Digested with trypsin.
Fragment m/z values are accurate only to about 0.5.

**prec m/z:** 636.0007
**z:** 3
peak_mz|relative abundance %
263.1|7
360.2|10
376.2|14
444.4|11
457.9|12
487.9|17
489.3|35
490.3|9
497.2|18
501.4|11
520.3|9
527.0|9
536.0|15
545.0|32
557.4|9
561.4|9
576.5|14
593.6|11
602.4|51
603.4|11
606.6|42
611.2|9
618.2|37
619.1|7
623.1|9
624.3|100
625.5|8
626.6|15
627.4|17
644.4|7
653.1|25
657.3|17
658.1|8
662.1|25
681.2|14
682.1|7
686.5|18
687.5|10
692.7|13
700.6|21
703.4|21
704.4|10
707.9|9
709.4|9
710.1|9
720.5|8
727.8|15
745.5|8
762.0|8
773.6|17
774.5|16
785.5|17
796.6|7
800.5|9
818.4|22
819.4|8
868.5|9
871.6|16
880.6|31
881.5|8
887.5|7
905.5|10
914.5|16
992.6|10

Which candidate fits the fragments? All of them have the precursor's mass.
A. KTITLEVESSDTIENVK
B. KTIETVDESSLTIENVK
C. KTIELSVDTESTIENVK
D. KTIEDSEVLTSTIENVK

A, which is KTITLEVESSDTIENVK. Matched b and y ions by option: 22 for A, 9 for B, 9 for C and 8 for D.

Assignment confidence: 99%
Interpreted peaks: y3 at 360.2 | y4 at 489.3 | y6 at 703.4 | y7 at 818.4 | y8 at 905.5 | y9 at 992.6 | y10^2+ at 561.4 | y11^2+ at 611.2 | b5 at 557.4 | b6 at 686.5 | b7 at 785.5 | b8 at 914.5 | b8^2+ at 457.9 | b9^2+ at 501.4 | b10^2+ at 545.0 | b12^2+ at 653.1 | b13^2+ at 709.4 | b16^2+ at 880.6 | y7-18 at 800.5 | y8-18 at 887.5 | b10-18^2+ at 536.0 | b13-18^2+ at 700.6 | b16-18^2+ at 871.6 | b4 or y8-18^2+ at 444.4 | y5 or b11^2+ at 602.4 | y4 isotope at 490.3 | b6 isotope at 687.5 | y6 isotope at 704.4 | y7 isotope at 819.4